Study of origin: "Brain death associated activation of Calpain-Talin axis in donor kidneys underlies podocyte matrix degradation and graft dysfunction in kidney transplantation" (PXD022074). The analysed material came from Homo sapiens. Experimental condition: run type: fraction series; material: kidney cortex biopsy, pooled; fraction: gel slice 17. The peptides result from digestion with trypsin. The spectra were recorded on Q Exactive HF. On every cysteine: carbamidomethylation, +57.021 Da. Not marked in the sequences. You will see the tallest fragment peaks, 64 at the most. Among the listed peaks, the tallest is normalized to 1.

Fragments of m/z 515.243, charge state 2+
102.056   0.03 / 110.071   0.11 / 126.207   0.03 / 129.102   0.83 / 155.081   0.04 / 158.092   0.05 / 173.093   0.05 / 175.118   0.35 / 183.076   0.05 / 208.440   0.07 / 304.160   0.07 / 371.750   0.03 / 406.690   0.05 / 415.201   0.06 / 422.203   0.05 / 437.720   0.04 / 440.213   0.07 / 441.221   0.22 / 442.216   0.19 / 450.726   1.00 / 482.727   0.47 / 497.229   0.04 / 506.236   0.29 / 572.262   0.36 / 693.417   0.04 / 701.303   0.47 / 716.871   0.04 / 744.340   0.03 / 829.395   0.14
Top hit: EAKEMHER
Estimated probability: 99%
Explained intensity: 68%
Cleavages seen: 7 of 7
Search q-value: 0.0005
Protein: DnaJ homolog subfamily C member 8 (DNAJC8, O75937)
Taxon: Homo sapiens
Order not fixed by the main ion series: none
Fragment assignments: y1 175.12, y2 304.16, y3 441.22, y4 572.26, y5 701.30, y6 829.40, y6^2 415.20, y7^2 450.73, y1-NH3 158.09, y6-NH3^2 406.69, y7-NH3^2 442.22, b2-H2O 183.08, b4-H2O 440.21, a1 102.06, a2 173.09, precursor-H2O^2 506.24, imm H 110.07